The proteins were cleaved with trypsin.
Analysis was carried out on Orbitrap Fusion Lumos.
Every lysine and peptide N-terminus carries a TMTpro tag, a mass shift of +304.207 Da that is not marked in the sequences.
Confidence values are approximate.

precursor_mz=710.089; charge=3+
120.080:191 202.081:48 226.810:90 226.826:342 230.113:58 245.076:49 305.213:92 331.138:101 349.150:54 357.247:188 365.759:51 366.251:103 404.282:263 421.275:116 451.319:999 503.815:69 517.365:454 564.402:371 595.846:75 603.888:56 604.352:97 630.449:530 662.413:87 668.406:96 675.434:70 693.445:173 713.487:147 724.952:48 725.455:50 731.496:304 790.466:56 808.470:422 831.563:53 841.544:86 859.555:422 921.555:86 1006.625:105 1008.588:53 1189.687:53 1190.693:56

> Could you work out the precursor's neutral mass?
Using (m/z − 1.00728) × 3, the mass is 2127.245 Da.

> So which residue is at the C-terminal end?
K (lysine).

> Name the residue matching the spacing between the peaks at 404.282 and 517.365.
Difference 113.083, in line with leucine or isoleucine (L/I) (residue mass 113.084).

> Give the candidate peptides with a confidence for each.
VLLTQFNSIDEIK [99%]

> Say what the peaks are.
451.319 y1, 564.402 y2, 693.445 y3, 808.470 y4, 921.555 y5, 1008.588 y6, 404.282 b1, 517.365 b2, 630.449 b3, 731.496 b4, 859.555 b5, 1006.625 b6, 675.434 y3-H2O, 790.466 y4-H2O, 713.487 b4-H2O, 841.544 b5-H2O, 1189.687 b8-H2O, 831.563 a5, 202.081 int(NS), 230.113 int(TQ), 245.076 int(DE), 331.138 int(FNS-H2O), 349.150 int(FNS), 120.080 F immonium, 305.213 cleaved tag, 1190.693 b8-H2O M+1

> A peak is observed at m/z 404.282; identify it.
What appears at m/z 404.282 is b1, namely the first residue (V), charge 1+.

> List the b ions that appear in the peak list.
b1, b2, b3, b4, b5 and b6.